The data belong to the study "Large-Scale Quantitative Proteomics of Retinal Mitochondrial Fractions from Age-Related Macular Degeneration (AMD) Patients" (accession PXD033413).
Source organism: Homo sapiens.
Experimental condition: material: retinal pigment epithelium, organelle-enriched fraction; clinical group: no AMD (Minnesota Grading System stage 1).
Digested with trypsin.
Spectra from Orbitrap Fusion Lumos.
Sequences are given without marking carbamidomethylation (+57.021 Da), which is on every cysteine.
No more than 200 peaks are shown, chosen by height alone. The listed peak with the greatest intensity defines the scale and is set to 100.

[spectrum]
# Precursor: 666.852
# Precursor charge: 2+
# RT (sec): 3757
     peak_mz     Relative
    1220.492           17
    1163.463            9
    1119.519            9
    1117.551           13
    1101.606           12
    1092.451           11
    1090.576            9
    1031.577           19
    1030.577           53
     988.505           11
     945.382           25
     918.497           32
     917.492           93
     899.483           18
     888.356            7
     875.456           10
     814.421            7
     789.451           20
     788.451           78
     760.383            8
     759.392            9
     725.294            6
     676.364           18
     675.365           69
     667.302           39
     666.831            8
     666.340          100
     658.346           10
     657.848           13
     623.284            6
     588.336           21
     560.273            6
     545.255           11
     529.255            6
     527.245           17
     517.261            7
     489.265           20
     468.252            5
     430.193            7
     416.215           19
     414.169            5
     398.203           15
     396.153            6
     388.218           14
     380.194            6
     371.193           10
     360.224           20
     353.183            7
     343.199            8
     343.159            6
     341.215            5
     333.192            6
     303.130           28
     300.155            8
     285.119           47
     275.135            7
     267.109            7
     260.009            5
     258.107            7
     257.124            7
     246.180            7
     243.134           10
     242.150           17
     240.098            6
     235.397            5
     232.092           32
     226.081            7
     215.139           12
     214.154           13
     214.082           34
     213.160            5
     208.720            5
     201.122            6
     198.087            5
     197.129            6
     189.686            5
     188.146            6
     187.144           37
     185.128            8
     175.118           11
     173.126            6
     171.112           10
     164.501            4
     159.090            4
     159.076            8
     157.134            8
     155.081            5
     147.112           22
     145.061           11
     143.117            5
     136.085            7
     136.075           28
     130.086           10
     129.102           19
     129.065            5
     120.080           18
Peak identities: [(129.102, "y1-H2O+"), (130.086, "y1-NH3+"), (145.061, "b2+"), (147.112, "y1+"), (157.134, "internal AL-CO"), (159.076, "internal SA"), (185.128, "internal AL"), (201.122, "internal LS"), (214.082, "b3-H2O+"), (215.139, "internal LE-CO"), (232.092, "b3+"), (243.134, "internal LE"), (246.180, "y2+"), (275.135, "a4+"), (285.119, "b4-H2O+"), (303.130, "b4+"), (343.159, "internal VEN"), (343.199, "y3-NH3+"), (360.224, "y3+"), (388.218, "a5+"), (398.203, "b5-H2O+"), (416.215, "b5+"), (430.193, "internal SVEN"), (489.265, "y4+"), (517.261, "a6+"), (527.245, "b6-H2O+"), (545.255, "b6+"), (588.336, "y5+"), (657.848, "precursor-H2O++"), (658.346, "precursor-H2O++ 13C"), (675.365, "y6+"), (676.364, "y6+ 13C"), (788.451, "y7+"), (789.451, "y7+ 13C"), (899.483, "y8-H2O+"), (917.492, "y8+"), (918.497, "y8+ 13C"), (1030.577, "y9+"), (1031.577, "y9+ 13C"), (1101.606, "y10+")]
Ranking:
  SGSALELSVENVK | 99%
Modifications: none
Elemental formula: C56H97N15O22
Cleavages seen: 11 of 12
Source protein: Protein phosphatase 1B (PPM1B, O75688)
Organism: Homo sapiens
Measured neutral mass: 1331.689 Da